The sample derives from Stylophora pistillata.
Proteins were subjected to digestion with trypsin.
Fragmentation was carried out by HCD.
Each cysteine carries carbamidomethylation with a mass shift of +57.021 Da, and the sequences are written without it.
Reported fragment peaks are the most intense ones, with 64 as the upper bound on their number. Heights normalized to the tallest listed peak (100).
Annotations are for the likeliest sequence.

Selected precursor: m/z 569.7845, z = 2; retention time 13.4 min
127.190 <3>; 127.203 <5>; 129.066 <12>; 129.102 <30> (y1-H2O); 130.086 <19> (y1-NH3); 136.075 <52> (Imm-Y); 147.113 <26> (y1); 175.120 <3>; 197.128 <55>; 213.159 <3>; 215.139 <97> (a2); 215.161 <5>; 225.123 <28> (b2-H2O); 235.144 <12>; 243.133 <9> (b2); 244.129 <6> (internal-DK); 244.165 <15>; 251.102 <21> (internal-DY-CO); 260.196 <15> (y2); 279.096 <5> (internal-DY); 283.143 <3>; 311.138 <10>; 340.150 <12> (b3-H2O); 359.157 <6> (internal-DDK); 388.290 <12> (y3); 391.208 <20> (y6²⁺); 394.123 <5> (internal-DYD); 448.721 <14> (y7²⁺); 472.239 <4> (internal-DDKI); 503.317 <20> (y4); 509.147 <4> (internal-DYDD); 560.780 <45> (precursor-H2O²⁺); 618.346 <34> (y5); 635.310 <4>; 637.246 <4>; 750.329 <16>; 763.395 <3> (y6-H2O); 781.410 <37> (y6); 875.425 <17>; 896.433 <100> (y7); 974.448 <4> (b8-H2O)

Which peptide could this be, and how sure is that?
1. EIDYDDKIK - 99%

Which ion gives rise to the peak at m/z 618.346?
The ion at m/z 618.346 is y5, corresponding to the last 5 residues (DDKIK), charge 1+.